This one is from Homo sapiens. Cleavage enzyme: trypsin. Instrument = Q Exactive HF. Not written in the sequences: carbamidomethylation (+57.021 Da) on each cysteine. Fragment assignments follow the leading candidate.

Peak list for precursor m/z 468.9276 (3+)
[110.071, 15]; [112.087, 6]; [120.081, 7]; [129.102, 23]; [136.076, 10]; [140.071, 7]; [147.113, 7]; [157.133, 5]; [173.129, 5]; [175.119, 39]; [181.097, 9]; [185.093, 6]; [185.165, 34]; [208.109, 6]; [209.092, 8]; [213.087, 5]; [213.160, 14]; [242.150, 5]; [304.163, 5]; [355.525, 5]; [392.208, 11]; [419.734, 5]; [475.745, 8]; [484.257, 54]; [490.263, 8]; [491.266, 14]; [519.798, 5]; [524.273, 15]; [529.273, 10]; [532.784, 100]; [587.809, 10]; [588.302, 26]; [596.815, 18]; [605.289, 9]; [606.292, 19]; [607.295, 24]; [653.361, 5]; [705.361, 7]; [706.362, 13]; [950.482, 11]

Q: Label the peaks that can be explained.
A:
* 175.119 = y1 +R
* 304.163 = y2 +E
* 529.273 = y4 +PQ
* 484.257 = y8++
* 532.784 = y9++ +P
* 355.525 = y9+++
* 596.815 = y10++ +Q
* 653.361 = y11++ +L
* 213.160 = b2 +VL
* 950.482 = y8-NH3
* 475.745 = y8-NH3++
* 524.273 = y9-NH3++
* 587.809 = y10-H2O++
* 588.302 = y10-NH3++
* 185.165 = a2
* 242.150 = internal LQ
* 112.087 = imm. R-NH3

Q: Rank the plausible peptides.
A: VLQPPANRPQER (0.99)